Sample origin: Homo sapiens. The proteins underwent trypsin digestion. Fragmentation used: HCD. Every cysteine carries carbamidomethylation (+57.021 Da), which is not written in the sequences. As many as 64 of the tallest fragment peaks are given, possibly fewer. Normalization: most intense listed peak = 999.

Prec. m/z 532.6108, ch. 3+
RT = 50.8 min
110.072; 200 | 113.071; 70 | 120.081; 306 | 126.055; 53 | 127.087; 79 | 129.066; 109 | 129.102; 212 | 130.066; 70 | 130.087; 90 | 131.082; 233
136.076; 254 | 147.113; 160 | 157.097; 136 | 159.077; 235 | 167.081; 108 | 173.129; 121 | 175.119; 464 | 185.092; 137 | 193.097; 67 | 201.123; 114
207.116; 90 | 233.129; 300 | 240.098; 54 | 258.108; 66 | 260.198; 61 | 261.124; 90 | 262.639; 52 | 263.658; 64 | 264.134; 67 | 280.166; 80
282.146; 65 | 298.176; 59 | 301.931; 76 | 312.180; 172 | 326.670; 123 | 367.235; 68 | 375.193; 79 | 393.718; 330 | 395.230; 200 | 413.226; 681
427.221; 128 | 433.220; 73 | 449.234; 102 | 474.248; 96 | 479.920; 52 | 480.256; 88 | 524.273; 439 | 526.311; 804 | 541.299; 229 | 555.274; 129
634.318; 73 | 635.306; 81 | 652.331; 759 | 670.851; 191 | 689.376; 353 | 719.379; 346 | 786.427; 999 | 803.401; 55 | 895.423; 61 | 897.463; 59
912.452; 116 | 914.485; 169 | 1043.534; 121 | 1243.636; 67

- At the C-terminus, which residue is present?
  R, that is, arginine.

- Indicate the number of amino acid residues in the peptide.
  Length: 14 residues.

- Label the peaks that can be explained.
  * 110.072 = immonium H
* 131.082 = a2
* 136.076 = immonium Y
* 157.097 = int. SP-28
* 159.077 = b2
* 167.081 = int. SP-18
* 173.129 = int. SL-28
* 175.119 = y1
* 185.092 = int. SP
* 201.123 = int. SL
* 207.116 = y3^2+
* 233.129 = int. PY-28
* 240.098 = int. EQ-18
* 258.108 = int. EQ
* 261.124 = int. PY
* 263.658 = y4^2+
* 264.134 = int. SPP-18
* 280.166 = int. PSL-18
* 282.146 = int. SPP
* 298.176 = int. PSL
* 312.180 = y2
* 393.718 = y6^2+
* 395.230 = int. PPSL
* 413.226 = y3
* 427.221 = int. PSLE
* 449.234 = y7-17^2+
* 479.920 = y12^3+
* 480.256 = y12^3+ iso1
* 524.273 = int. PPSLE
* 526.311 = y4
* 555.274 = int. PSLEQ
* 652.331 = int. PPSLEQ
* 670.851 = y11^2+
* 689.376 = y5
* 719.379 = y12^2+
* 786.427 = y6
* 897.463 = y7-17
* 914.485 = y7
* 1043.534 = y8
* 1243.636 = y10

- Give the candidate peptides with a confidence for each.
  ASPPSLEQPYLTHR (99%)